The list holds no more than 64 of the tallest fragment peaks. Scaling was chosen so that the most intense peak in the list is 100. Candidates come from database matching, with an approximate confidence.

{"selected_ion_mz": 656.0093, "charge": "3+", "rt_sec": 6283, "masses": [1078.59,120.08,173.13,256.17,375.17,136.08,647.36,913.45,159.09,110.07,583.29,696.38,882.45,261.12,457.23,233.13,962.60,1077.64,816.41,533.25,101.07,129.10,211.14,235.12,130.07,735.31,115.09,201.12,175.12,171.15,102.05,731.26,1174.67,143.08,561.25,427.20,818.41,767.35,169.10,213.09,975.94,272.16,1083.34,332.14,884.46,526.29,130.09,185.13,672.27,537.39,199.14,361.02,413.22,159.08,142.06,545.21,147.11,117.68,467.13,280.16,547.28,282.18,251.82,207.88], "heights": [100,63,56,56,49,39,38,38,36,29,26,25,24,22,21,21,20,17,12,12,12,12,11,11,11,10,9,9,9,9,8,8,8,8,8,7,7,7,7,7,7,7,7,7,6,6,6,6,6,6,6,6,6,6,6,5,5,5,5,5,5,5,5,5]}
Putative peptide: AALAPYNWPVWLGVHDR at M+1
Match probability: 0.90
Mods: none
Calculated mass: 1964.0057 Da
Share of listed intensity explained: 42%
Backbone bonds with an ion: 8 of 16
Protein match: C-type lectin domain family 11 member A (CLEC11A, Q9Y240)
Location: 229-245
Protein's organism: Homo sapiens
Annotated peaks: y9 1078.59, b3 256.17, int PYN 375.17, Imm-Y 136.08, Imm-W 159.09, Imm-H 110.07, y5 583.29, y6 696.38, y7 882.45, a2 115.09, y1 175.12, b2 143.08, int PYNW 561.25, y3 427.20

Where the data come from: The sample comes from Homo sapiens. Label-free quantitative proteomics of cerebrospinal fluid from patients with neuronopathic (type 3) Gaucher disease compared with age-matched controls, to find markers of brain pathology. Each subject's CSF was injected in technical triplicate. Experimental condition: material: cerebrospinal fluid; method: label-free nanoLC-MS/MS, Q Exactive DDA Top12. Ions fragmented via HCD.